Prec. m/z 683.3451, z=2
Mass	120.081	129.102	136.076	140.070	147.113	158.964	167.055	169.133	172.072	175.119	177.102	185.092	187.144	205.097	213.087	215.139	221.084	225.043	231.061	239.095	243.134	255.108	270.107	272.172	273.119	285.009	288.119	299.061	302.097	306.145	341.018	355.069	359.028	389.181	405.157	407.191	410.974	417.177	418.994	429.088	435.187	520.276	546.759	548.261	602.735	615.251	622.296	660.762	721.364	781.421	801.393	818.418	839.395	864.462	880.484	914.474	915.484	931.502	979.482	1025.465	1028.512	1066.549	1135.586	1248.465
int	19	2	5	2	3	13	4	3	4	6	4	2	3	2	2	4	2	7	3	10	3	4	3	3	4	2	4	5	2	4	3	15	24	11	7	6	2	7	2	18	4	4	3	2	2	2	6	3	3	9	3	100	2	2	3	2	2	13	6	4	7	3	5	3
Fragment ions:
mz,ion
818.418,y7+
120.081,immonium F
931.502,y8+
417.177,b4-H2O+
175.119,y1+
622.296,y5+
407.191,a4+
1135.586,y10+
435.187,b4+
306.145,internal-TGF
177.102,internal-GF-CO
288.119,b3+
721.364,y6+
801.393,y7-NH3+
270.107,b3-H2O+
915.484,y8-NH3+ iso1
914.474,y8-NH3+
205.097,internal-GF
213.087,b2-H2O+
Peptide call: ETGFLPVNAM(+31.99)VR
Conf.: 85%
PTMs: dioxidation on M10
Error: -0.1 ppm
Matched intensity: 46%
Cleavages seen: 7 of 11
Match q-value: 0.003
Protein match: Uncharacterized protein (NCAV_1419, A0A2K5ASH0)
Protein positions: 36-47
Order not fixed by the main ion series: E1-T2, N8-V11

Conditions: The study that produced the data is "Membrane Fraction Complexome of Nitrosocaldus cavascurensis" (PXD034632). Sampled organism(s): Candidatus Nitrosocaldus cavascurensis. Sample conditions: material: cell membrane fraction; medium: freshwater medium with 1 mM ammonium chloride and 1 mM pyruvate; setting: bioreactor batch culture at 68 °C, pH 7.0; extract: n-dodecyl-beta-D-maltoside solubilized membrane proteins, blue-native PAGE gel bands. Enzyme: trypsin. The data come from Q Exactive HF. Processing: isotope clusters collapsed and converted to charge 1; other peaks left as measured.